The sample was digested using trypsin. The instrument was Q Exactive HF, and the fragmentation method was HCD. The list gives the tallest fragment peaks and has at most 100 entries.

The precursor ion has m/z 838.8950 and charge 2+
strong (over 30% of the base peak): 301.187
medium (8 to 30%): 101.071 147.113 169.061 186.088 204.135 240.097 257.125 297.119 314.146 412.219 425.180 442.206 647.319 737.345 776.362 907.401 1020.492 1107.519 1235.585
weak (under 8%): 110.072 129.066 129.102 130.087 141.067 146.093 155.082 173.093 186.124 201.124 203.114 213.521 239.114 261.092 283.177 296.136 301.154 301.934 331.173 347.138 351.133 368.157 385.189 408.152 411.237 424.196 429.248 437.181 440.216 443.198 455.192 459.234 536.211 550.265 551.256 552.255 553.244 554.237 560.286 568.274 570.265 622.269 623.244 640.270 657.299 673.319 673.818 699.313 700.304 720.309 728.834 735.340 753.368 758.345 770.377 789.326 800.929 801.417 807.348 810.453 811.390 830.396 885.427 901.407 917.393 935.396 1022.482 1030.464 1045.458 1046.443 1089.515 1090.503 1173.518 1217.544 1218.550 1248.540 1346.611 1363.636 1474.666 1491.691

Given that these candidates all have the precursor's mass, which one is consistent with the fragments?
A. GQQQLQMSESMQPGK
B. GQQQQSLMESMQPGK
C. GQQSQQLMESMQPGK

GQQQQSLMESMQPGK, candidate B. Matched b and y ions by option: 16 for A, 21 for B and 18 for C.

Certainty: very strong, 99%
Matched peaks:
  301.187 y(3)
  1107.519 y(10)
  907.401 y(8)
  186.088 b(2)
  101.071 immonium Q
  776.362 y(7)
  257.125 int. QQ
  647.319 y(6)
  314.146 b(3)
  1235.585 y(11)
  1020.492 y(9)
  147.113 y(1)
  204.135 y(2)
  412.219 y(4)-NH3
  737.345 y(13)-H2O^2
  442.206 b(4)
  297.119 b(3)-NH3
  169.061 b(2)-NH3
  425.180 b(4)-NH3
  1218.550 y(11)-NH3
  1363.636 y(12)
  129.102 y(1)-H2O
  411.237 y(4)-H2O
  560.286 y(5)
  130.087 y(1)-NH3
  1346.611 y(12)-NH3
  429.248 y(4)
  283.177 y(3)-H2O
  553.244 b(5)-NH3
  570.265 b(5)
  1030.464 b(9)
  1491.691 y(13)
  155.082 int. PG
  1474.666 y(13)-NH3
  186.124 y(2)-H2O
  770.377 b(7)
  552.255 b(5)-H2O
  1248.540 b(11)
  424.196 b(4)-H2O
  673.818 y(12)-H2O^2 13C
  657.299 b(6)
  1090.503 y(10)-NH3
  347.138 int. SMQ
  261.092 int. ME
  1089.515 y(10)-H2O
  296.136 b(3)-H2O
  758.345 y(7)-H2O
  673.319 y(12)-H2O^2
  201.124 int. SL
  640.270 b(6)-NH3